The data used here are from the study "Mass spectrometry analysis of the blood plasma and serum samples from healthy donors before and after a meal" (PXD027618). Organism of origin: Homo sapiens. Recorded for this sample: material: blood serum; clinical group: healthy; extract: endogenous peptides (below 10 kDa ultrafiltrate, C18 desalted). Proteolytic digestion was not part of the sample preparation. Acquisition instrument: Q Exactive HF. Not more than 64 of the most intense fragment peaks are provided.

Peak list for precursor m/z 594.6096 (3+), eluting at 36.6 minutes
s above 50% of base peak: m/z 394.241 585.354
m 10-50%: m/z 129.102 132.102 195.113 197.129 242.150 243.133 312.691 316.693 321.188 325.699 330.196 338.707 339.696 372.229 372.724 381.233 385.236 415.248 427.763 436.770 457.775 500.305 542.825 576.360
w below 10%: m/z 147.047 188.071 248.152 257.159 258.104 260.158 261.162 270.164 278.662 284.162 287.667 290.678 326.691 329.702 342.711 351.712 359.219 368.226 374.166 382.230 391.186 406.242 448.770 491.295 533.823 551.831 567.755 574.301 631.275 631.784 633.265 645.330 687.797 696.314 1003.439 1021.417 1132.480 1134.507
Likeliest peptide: MKDEEKMEIQEMQL
How sure: 0.70
Could also be: MKDEEKMELQEMQL, 0.20
The I/L forms fit the peaks equally well.
Observed mass: 1780.807 Da
Fragment matches (top candidate): y1 at 132.102; y2 at 260.158; b5 at 633.265; b8 at 1021.417; b9 at 1134.507; b9(2+) at 567.755; b10(2+) at 631.784; b11(2+) at 696.314; y2-H2O at 242.150; y2-NH3 at 243.133; y3-NH3 at 374.166; y5-NH3 at 631.275; b8-H2O at 1003.439; b11-NH3(2+) at 687.797